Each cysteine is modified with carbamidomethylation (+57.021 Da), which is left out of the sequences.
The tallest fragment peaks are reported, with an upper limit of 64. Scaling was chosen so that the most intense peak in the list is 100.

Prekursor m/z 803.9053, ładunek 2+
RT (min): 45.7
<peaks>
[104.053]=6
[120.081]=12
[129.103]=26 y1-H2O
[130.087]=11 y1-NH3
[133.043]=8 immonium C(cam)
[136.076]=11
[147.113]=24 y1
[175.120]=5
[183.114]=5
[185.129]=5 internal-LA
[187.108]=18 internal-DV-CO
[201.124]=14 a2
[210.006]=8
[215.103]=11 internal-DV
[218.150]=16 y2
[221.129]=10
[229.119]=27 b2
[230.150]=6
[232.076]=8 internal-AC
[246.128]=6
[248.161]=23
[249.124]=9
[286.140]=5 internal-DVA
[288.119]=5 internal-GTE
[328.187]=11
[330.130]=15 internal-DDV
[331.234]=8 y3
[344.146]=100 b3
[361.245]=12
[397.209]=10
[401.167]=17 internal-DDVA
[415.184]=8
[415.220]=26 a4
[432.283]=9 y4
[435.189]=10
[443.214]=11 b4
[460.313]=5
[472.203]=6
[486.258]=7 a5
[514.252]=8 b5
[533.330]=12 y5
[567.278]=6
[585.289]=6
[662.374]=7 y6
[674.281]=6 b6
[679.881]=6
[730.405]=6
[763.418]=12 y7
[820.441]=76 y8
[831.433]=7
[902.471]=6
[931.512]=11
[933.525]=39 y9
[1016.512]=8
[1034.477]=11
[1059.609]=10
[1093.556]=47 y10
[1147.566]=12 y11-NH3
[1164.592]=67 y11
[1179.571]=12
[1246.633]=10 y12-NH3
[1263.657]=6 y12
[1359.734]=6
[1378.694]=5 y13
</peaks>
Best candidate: LDDVACLGTETTLAK
Assignment confidence: confident
Modified residues: only the fixed ones | Chemical formula: C67H115N17O26S | Calculated mass: 1605.7920 Da | Protein: Deleted in malignant brain tumors 1 protein-like (LOC116299620, A0A6P8IDD0) | Specificity: one end was not made by the enzyme | Residues whose order the peaks leave open: L1-D2

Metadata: Organism of origin: Actinia fragacea. Sample conditions: extract: SDT buffer protein extract, trypsin digest. For digestion, trypsin was used. The peptide ions were fragmented by HCD; the mass spectrometer was Q Exactive HF.